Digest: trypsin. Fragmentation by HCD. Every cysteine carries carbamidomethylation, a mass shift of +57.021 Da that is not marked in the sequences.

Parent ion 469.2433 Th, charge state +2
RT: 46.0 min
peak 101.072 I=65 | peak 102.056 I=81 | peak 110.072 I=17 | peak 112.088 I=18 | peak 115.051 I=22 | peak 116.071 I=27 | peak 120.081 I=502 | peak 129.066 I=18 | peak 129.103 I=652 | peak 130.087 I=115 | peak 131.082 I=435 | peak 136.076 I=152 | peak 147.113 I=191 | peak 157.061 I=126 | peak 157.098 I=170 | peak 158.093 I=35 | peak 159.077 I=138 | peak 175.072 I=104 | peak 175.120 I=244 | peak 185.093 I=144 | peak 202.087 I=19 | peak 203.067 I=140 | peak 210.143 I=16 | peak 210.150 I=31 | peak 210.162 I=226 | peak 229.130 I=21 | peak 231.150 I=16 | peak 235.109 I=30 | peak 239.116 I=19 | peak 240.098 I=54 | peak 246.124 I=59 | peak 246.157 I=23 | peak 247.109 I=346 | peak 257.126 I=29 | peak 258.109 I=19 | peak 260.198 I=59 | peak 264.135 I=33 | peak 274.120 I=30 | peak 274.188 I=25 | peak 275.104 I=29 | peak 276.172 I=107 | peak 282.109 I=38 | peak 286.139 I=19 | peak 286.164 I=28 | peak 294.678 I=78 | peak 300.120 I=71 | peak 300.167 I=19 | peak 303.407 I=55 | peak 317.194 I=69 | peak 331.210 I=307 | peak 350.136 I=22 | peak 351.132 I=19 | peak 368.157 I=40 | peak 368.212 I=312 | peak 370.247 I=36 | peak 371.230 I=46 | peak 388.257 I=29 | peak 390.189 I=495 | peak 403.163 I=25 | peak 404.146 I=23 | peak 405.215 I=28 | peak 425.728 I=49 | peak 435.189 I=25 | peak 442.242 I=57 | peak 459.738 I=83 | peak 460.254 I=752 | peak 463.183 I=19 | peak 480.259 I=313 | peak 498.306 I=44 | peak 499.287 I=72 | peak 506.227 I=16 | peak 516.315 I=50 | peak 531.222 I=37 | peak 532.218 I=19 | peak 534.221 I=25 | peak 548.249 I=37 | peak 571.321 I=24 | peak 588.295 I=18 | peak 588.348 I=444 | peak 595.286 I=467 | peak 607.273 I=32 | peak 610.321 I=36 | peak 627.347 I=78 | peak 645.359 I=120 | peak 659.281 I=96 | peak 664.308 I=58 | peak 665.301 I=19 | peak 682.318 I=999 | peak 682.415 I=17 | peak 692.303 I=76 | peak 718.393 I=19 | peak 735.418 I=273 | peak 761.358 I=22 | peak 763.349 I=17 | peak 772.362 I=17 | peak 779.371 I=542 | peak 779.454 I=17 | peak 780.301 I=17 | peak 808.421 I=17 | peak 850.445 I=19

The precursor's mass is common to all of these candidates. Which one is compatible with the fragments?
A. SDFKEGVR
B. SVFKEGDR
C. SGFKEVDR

Answer: A
Matched b and y fragment ions: 13 for A, 4 for B and 4 for C.

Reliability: 99%
Identified fragments:
* 460.254 = y4
* 120.081 = imm(F)
* 588.348 = y5
* 368.212 = y6++
* 331.210 = y3
* 735.418 = y6
* 175.120 = y1
* 203.067 = b2
* 175.072 = a2
* 102.056 = imm(E)
* 294.678 = y5++
* 442.242 = y4-H2O
* 425.728 = y7++
* 158.093 = y1-NH3
* 607.273 = b5
* 286.164 = y5-NH3++
* 405.215 = int. FKE
* 274.188 = y2
* 571.321 = y5-NH3
* 350.136 = b3
* 850.445 = y7
* 718.393 = y6-NH3
* 286.139 = int. EGV
* 112.088 = imm(R-NH3)
Likely interfering peptide: SAPSDYAAR, charge 2, m/z 469.22; its peaks: b2 159.077, y2 246.157, y3 317.194, y4 480.259, y5 595.286, y6 682.318, y7 779.371